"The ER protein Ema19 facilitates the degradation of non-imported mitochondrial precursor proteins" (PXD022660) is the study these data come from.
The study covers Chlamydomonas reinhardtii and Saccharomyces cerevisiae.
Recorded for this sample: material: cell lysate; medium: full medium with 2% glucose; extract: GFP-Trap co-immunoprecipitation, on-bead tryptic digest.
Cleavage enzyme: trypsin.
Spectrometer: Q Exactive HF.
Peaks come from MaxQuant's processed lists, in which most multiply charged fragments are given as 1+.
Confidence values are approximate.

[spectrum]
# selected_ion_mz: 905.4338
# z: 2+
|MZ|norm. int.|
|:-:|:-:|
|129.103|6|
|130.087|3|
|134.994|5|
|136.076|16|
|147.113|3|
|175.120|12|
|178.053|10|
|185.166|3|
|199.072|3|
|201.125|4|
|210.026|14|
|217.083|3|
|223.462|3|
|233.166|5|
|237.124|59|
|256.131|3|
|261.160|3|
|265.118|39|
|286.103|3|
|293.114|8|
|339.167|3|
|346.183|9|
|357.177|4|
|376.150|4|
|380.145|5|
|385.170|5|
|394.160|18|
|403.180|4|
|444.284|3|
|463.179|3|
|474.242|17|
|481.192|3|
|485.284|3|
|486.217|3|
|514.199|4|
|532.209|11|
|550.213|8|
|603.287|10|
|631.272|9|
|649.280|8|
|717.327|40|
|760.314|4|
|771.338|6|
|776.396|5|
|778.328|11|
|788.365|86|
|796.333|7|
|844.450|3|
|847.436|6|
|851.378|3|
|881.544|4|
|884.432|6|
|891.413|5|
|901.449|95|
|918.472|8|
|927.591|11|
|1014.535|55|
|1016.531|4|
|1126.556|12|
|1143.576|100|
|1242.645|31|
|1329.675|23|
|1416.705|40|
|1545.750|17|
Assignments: 136.076 Y immonium; 175.120 y1; 199.072 internal ES-H2O; 217.083 internal ES; 237.124 a2; 265.118 b2; 293.114 internal YE; 346.183 y3; 376.150 b3-H2O; 380.145 internal YES; 394.160 b3; 403.180 internal ESSV; 463.179 b4-H2O; 474.242 y4; 481.192 b4; 550.213 b5-H2O; 603.287 y5; 649.280 b6-H2O; 717.327 y6; 771.338 y7-NH3; 778.328 b7-H2O; 788.365 y7; 796.333 b7; 891.413 b8-H2O; 901.449 y8; 1014.535 y9; 1126.556 y10-NH3; 1143.576 y10; 1242.645 y11; 1329.675 y12; 1416.705 y13; 1545.750 y14
First choice: TYESSVEIIANEQGNR
Assignment confidence: 99%
Calculated monoisotopic mass: 1808.8541 Da; Intensity explained: 82%; Bond coverage: 13 of 15; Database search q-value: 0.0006; Observed mass: 1808.853 Da; Cleavage: one end was not made by the enzyme